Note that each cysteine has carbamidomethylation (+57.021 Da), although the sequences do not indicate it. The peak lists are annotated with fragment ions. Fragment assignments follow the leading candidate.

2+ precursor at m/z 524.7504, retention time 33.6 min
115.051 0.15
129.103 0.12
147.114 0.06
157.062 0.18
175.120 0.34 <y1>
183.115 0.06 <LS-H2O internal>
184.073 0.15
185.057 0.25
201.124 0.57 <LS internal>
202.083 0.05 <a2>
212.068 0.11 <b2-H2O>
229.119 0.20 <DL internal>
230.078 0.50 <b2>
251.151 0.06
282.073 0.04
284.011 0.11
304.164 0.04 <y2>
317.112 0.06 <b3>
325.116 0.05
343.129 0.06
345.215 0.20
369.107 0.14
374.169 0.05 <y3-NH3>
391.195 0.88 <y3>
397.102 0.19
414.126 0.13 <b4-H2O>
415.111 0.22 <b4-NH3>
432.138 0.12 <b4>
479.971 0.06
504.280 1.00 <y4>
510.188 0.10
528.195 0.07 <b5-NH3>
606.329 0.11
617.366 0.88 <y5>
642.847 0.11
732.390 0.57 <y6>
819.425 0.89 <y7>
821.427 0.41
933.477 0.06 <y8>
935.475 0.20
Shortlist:
1. N(+0.98)NSDLLSER (0.55)
2. NN(+0.98)SDLLSER (0.45)
Source protein: Cingulin-like protein 1 (CGNL1, Q0VF96) | Observed mass: 1047.486 Da

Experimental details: Source organism: Homo sapiens. Digestion of the proteins employed trypsin. Ion dissociation was performed by HCD.